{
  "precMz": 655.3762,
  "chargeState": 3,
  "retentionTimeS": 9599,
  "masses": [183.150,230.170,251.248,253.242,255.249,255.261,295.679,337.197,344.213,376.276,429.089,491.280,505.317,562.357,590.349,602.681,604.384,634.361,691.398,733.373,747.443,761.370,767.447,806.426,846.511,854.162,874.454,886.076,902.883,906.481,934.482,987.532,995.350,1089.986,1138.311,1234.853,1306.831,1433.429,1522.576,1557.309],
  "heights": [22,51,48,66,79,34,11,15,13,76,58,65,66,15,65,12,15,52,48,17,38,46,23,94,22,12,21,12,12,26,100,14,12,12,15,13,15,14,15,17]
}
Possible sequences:
1) [+229.1629]-NFVTDQLAVLEEK[+229.1629] [99%]
Mass error: +1.8 ppm
Matched intensity: 52%
Bonds covered: 11 of 12
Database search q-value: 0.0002
Source protein: Receptor expression-enhancing protein (A0A3Q2EC91)
Residues: 16-28
Protein's organism: Cyprinodon variegatus
Observed mass: 1963.107 Da
Fragment assignments:
230.170	whole tag
344.213	b1
376.276	y1
491.280	b2
505.317	y2
562.357	a3
590.349	b3
634.361	y3
691.398	b4
747.443	y4
806.426	b5
846.511	y5
934.482	b6

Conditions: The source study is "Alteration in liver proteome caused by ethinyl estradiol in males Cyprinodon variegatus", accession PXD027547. Sample: Cyprinodon variegatus. The sample: run type: fraction series; material: liver; sex: male; TMT mix: 5 ethinyl estradiol 100 ng/L pools and 5 solvent control (DMSO) pools; time: 7 days exposure. The digestion used trypsin. The experiment used LTQ Orbitrap Elite as its mass spectrometer.